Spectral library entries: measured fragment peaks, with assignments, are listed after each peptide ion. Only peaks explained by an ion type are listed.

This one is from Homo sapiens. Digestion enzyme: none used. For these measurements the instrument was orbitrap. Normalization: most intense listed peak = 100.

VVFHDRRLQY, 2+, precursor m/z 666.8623
110.07|18 Imm-H
120.08|11 Imm-F
136.08|11 Imm-Y
171.15|23 a(2)
199.14|13 b(2)
400.16|6 int. FHD
485.75|10 y(7)-NH3++
567.79|3 y(8)++
576.32|3 b(9)++
598.30|8 b(5)
718.40|12 y(5)-NH3
735.43|22 y(5)
833.43|13 y(6)-NH3
893.48|4 b(7)-NH3
910.50|8 b(7)
970.49|15 y(7)-NH3
987.51|5 y(7)
995.59|4 a(8)
1006.56|4 b(8)-NH3
1023.59|3 b(8)
1117.55|30 y(8)-NH3
1216.62|3 y(9)-NH3
1233.65|5 y(9)
1332.72|100 parent
Certainty: very strong

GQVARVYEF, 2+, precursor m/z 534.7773
120.08|48 Imm-F
136.08|100 Imm-Y
166.09|19 y(1)
169.06|15 b(2)-NH3
186.09|16 b(2)
327.21|6 int. VAR
512.30|7 b(5)
784.40|28 y(6)
875.47|10 a(8)
883.47|26 y(7)
903.47|8 b(8)
Certainty: very strong

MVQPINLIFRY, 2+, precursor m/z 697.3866
120.08|16 Imm-F
136.08|14 Imm-Y
182.08|2 y(1)
183.15|8 int. PI-CO
200.14|3 int. VQ-CO
203.12|35 a(2)
211.14|4 int. PI
226.12|2 int. QP
228.13|8 int. VQ
231.12|8 b(2)
321.16|2 y(2)-NH3
325.19|8 int. VQP
338.18|3 y(2)
339.20|1 int. QPI
341.22|3 int. INL
359.17|3 b(3)
438.27|9 int. VQPI
468.23|1 y(3)-NH3
485.25|7 y(3)
551.36|2 int. PINLI
598.33|9 y(4)
711.42|8 y(5)
808.43|4 y(6)-NH3
825.46|20 y(6)
921.52|1 y(7)-NH3
938.55|13 y(7)
1018.57|4 y(8)-NH3
1035.60|100 y(8)
1163.66|15 y(9)
1262.73|2 y(10)
Certainty: very strong